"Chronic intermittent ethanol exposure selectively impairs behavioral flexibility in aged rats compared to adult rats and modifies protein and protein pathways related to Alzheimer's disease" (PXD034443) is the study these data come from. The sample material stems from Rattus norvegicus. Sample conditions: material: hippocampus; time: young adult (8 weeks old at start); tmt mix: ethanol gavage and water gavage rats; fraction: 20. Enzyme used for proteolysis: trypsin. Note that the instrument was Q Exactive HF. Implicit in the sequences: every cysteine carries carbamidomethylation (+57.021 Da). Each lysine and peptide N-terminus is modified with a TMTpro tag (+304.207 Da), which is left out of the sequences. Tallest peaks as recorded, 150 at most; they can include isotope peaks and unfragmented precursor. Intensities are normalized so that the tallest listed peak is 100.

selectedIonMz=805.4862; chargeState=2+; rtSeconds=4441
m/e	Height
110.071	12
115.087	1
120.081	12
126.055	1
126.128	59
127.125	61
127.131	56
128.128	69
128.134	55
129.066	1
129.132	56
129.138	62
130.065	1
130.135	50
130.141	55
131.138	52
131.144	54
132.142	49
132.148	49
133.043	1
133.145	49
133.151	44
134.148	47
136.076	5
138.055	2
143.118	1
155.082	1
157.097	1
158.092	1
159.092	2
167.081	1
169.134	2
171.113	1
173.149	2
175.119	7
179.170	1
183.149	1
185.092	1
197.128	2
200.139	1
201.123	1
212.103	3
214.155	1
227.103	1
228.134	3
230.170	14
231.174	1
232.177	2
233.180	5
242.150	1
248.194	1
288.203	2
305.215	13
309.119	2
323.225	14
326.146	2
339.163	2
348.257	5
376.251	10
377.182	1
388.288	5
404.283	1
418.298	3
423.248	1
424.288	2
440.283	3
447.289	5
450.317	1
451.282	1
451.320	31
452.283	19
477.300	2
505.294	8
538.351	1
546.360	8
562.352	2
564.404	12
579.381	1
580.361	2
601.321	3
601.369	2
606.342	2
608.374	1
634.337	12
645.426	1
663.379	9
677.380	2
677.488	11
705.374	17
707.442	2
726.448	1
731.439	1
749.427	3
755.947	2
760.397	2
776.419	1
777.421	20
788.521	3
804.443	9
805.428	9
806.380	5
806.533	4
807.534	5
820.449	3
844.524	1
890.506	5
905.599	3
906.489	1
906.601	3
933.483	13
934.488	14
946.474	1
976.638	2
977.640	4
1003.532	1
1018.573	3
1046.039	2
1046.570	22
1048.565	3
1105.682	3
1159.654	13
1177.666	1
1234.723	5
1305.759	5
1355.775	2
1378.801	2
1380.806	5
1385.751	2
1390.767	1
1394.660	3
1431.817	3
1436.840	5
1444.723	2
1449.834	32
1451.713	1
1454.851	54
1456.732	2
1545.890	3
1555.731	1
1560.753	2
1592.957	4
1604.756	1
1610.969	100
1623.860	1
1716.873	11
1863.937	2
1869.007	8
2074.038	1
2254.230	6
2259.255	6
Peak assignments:
  128.128 tag reporter
  129.138 tag reporter
  127.125 tag reporter
  126.128 tag reporter
  129.132 tag reporter
  127.131 tag reporter
  130.141 tag reporter
  128.134 tag reporter
  131.144 tag reporter
  131.138 tag reporter
  130.135 tag reporter
  132.142 tag reporter
  133.145 tag reporter
  132.148 tag reporter
  134.148 tag reporter
  133.151 tag reporter
  451.320 y1
  1046.570 b7
  705.374 b4
  934.488 b6 isotope
  1159.654 b8
  305.215 tag ion
  933.483 b6
  564.404 y2
  634.337 b3
  677.488 y3
  376.251 b1
  505.294 b2
  348.257 a1
  1234.723 y8
  1105.682 y7
  788.521 y4-H2O
  906.601 y5 isotope
  1018.573 a7
  905.599 y5
  976.638 y6
  677.380 a4
  606.342 a3
  477.300 a2
Shortlist:
  AEEAVELLK (0.99)
Calculated monoisotopic mass: 1608.9584 Da | Bonds covered: 7 of 8 | Precursor neutral mass: 1608.958 Da